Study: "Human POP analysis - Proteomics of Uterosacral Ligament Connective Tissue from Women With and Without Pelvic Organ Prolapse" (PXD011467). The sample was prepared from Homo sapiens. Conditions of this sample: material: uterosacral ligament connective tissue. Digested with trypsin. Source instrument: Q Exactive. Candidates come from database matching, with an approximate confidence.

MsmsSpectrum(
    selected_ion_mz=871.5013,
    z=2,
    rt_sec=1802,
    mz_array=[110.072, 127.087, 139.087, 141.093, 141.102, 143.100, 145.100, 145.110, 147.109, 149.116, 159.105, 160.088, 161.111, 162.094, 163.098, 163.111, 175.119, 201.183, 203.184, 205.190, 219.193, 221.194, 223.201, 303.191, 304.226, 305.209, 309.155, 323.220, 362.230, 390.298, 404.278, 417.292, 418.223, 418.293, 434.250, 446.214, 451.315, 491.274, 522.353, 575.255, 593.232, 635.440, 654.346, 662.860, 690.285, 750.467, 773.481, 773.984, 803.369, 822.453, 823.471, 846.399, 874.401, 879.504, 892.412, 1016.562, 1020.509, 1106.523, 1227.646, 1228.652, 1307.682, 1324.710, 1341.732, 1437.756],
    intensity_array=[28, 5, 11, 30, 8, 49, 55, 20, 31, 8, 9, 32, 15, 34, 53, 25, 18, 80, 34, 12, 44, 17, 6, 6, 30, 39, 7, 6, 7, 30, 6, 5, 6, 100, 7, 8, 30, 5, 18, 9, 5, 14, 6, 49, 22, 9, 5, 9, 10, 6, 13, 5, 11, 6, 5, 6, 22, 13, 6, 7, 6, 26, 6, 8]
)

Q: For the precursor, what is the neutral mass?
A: Multiplying (m/z − 1.00728) by 2 gives a neutral mass of 1740.988 Da.

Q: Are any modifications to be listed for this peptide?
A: Yes, the peptide has an iTRAQ 8-plex tag on the N-terminus and an iTRAQ 8-plex tag on K10.

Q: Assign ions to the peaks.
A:
ion	m/z
Imm-H	110.072
tag ion	305.209
internal PPN	309.155
a1	390.298
b1	418.293
internal PPNH	446.214
y1	451.315
y2	522.353
internal PPNHE	575.255
internal PNHED	593.232
y3	635.440
y9-NH3++	654.346
y9++	662.860
internal PPNHED	690.285
y4	750.467
y5	879.504
y6	1016.562
y8	1227.646
y8 M+1	1228.652
y9-NH3	1307.682
y9	1324.710

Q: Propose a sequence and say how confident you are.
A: [iTRAQ8plex]-LPPNHEDLAK[iTRAQ8plex] (confidence 99%)